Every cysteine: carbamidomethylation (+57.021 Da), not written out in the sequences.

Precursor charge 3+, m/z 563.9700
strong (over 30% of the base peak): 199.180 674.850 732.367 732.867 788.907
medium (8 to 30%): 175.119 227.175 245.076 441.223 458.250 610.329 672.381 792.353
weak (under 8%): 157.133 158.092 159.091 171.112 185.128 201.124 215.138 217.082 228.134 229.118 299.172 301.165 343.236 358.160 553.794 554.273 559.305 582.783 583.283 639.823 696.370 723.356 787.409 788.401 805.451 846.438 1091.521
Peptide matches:
1) LLDELYRDLTPWR | secure
Modifications: none
Mass error: -0.3 ppm
Explained intensity: 88%
Cleavages seen: 10 of 12
Source protein: Acetyl-coenzyme A carboxylase carboxyl transferase subunit alpha (accA, Q5LME7)
Organism: Ruegeria pomeroyi
Precursor neutral mass: 1688.888 Da
Fragment matches: 158.092 (y1-17); 159.091 (imm(W)); 175.119 (y1); 199.180 (a2); 201.124 (LD-28 internal); 215.138 (LT internal); 217.082 (DE-28 internal); 227.175 (b2); 229.118 (LD internal); 245.076 (DE internal); 358.160 (LDE internal); 441.223 (y3-17); 458.250 (y3); 553.794 (y8^2); 559.305 (y4); 610.329 (y9^2); 672.381 (y5); 674.850 (y10^2); 723.356 (y11-18^2); 732.367 (y11^2); 732.867 (y11^2 iso1); 787.409 (y6); 788.907 (y12^2)

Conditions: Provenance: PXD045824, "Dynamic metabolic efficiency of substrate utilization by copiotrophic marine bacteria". Organisms in this study: Alteromonas macleodii and Ruegeria pomeroyi DSS-3. Enzyme: trypsin. Which instrument? Orbitrap Fusion.